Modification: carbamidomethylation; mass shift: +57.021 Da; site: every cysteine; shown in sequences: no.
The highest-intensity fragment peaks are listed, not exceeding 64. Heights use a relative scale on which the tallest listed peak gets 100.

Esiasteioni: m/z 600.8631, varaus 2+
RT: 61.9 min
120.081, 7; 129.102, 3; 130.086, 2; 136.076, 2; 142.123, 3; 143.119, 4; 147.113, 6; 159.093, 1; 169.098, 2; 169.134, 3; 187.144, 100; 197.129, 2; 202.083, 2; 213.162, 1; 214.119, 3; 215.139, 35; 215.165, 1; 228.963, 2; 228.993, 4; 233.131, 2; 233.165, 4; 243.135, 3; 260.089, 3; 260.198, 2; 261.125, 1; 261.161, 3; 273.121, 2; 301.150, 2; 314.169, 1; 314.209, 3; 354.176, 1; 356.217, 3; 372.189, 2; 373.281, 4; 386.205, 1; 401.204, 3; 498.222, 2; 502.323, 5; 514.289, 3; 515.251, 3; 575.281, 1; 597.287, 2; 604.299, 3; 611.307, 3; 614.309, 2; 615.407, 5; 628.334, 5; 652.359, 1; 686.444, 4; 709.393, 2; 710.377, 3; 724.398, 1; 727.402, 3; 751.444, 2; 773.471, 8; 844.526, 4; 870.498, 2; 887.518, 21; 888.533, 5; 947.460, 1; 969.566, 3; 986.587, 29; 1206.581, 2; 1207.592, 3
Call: TIVNSALELIK, probability 99%
Elemental formula: C54H97N13O17 | Calculated mass: 1199.7125 Da | Error: -0.7 ppm | Bond coverage: 9 of 10 | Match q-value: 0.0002
Peak identities:
129.10 → y1-H2O
130.09 → y1-NH3
147.11 → y1
187.14 → a2
197.13 → b2-H2O
202.08 → int(NS)
213.16 → int(IV)
214.12 → int(VN)
215.14 → b2
243.14 → int(LE)
260.20 → y2
273.12 → int(NSA)
301.15 → int(VNS)
314.17 → int(ALE)
314.21 → b3
356.22 → int(LEL)
372.19 → int(VNSA)
373.28 → y3
386.21 → int(NSAL)
401.20 → int(SALE)
502.32 → y4
615.41 → y5
686.44 → y6
773.47 → y7
870.50 → y8-NH3
887.52 → y8
969.57 → y9-NH3
986.59 → y9

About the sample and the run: Sample conditions: organism: Metallosphaera javensis; material: whole cells; treatment: none (host monoculture). The peptides come from proteins digested with trypsin. Acquisition details: instrument Orbitrap Exploris 480, fragmentation HCD.